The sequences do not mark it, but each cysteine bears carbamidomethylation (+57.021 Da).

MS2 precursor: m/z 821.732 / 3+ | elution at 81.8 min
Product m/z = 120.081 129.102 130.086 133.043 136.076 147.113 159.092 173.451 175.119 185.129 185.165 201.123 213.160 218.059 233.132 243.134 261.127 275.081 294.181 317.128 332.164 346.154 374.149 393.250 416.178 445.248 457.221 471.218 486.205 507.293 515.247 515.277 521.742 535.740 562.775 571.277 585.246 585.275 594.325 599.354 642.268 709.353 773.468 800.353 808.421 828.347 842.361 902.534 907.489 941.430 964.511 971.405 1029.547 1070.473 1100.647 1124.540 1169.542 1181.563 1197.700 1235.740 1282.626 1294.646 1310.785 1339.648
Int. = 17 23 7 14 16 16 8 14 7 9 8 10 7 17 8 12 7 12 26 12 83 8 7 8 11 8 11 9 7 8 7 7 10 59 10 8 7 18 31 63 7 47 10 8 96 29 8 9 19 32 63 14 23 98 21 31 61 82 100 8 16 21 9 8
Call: VCSHTGWLEVLGCGVVDSNVFK, 99%
Matched intensity: 67%; Bonds covered: 17 of 21; Neutral mass: 2462.174 Da
Identified fragments: y1 (147.113), y2 (294.181), y3 (393.250), y4 (507.293), y5 (594.325), y6 (709.353), y7 (808.421), y8 (907.489), y9 (964.511), y10 (1124.540), y10(2+) (562.775), y11 (1181.563), y12 (1294.646), b5 (585.246), b6 (642.268), b7 (828.347), b8 (941.430), b8(2+) (471.218), b9 (1070.473), b9(2+) (535.740), b10 (1169.542), b10(2+) (585.275), b11 (1282.626), b12 (1339.648), y1-H2O (129.102), y1-NH3 (130.086), y8-H2O(2+) (445.248), a7 (800.353), VL-CO internal (185.165), VL internal (213.160), GC internal (218.059), LE internal (243.134), GCG internal (275.081), CGV internal (317.128), GCGV internal (374.149), VDSN internal (416.178), imm(F) (120.081), imm(C(cam)) (133.043), imm(W) (159.092)

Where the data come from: The study's record names Sulfurospirillum multivorans and Sulfurospirillum cavolei NBRC 109482. Sample details: material: cells; extract: crude extract, short SDS gel cleanup. Cleavage enzyme: trypsin. Acquired on Orbitrap Fusion with HCD.